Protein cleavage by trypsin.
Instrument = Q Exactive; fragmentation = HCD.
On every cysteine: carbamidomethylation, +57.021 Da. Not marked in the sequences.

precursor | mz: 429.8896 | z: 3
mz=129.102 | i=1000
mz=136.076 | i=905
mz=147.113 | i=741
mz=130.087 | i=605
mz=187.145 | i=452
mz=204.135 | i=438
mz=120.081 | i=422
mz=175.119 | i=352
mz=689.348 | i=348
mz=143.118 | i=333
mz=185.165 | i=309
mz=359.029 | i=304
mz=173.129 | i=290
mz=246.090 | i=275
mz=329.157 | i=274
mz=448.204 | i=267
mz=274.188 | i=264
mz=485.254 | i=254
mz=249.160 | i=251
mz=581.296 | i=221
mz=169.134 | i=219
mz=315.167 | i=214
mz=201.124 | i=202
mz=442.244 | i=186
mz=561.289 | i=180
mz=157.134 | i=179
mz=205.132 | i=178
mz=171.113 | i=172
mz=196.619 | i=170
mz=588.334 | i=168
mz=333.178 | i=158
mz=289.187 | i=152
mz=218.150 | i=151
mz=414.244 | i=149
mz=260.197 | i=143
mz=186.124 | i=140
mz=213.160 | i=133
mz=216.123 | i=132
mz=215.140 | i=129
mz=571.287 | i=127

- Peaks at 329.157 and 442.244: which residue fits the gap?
  Gap of 113.087 observed, consistent with residue mass 113.084 for leucine or isoleucine (L/I).

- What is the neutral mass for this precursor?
  Using (m/z − 1.00728) × 3, the mass is 1286.647 Da.

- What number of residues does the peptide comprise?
  It contains 12 residues.

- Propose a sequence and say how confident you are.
    GRDLEEGLEAAK (0.99)

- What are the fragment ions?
  147.113 (y1), 218.150 (y2), 289.187 (y3), 588.334 (y6), 329.157 (b3), 442.244 (b4), 571.287 (b5), 129.102 (y1-H2O), 130.087 (y1-NH3), 201.124 (y2-NH3), 414.244 (a4)

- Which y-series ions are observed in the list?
  y1, y2, y3 and y6.